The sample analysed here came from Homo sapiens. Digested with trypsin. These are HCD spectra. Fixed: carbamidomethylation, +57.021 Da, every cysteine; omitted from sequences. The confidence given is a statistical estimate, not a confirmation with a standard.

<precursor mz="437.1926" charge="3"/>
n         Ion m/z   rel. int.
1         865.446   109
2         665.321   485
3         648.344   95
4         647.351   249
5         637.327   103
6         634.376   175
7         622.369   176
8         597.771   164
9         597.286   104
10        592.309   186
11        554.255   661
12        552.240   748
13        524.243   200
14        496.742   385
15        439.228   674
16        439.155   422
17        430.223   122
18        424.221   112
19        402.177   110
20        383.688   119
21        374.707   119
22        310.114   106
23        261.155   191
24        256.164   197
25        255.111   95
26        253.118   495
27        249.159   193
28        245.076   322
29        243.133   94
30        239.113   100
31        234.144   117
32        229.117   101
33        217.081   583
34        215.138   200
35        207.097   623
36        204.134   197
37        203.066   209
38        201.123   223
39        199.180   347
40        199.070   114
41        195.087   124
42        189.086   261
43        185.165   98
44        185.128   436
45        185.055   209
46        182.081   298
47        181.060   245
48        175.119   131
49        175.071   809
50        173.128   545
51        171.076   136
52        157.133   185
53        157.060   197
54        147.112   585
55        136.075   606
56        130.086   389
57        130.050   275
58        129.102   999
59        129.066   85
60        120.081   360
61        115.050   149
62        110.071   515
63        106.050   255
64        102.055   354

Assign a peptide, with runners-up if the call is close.
DSDDERPSFGGK
Confidence: high, 99%

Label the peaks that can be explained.
102.055	immonium E
120.081	immonium F
129.102	y1-H2O
130.086	y1-NH3
147.112	y1
175.071	a2
185.055	b2-H2O
203.066	b2
204.134	y2
261.155	y3
374.707	y7 2+
430.223	y8-H2O 2+
439.228	y8 2+
496.742	y9 2+
554.255	y10 2+
592.309	y6
597.771	y11 2+

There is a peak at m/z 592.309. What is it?
m/z 592.309 represents y6, namely the last 6 residues (PSFGGK), charge 1+.